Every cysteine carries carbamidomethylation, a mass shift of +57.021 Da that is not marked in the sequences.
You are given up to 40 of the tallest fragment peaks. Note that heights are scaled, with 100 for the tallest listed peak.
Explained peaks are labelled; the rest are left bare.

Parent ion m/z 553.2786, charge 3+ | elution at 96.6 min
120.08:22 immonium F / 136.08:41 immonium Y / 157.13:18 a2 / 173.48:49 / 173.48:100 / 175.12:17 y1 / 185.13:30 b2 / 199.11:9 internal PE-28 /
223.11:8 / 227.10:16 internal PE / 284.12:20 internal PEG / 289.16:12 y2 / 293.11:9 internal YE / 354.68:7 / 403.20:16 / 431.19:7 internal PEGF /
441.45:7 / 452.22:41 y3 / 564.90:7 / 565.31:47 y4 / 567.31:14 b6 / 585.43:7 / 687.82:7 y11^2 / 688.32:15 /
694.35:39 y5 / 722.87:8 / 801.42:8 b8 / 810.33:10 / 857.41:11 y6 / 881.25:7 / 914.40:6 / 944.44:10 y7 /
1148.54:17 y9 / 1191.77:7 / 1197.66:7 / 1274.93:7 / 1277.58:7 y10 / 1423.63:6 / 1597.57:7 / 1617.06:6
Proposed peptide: IAVPEGFSYELYNR
Estimated confidence: 0.99
Formula: C77H112N18O23
Bonds covered: 12 of 13
Source protein: UDP-arabinopyranose mutase (EZY11, A2PZC2)
Residues: 46-59
Order taken from the database: I1-A2

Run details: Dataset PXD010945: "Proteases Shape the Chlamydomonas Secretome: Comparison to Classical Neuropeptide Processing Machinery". In terms of species, the sample is from Chlamydomonas reinhardtii. Experimental condition: material: soluble secretome of mating gametes; extract: SDS-PAGE gel slice, tryptic digest. The protease here was trypsin. Instrument and fragmentation method: Orbitrap Fusion, HCD.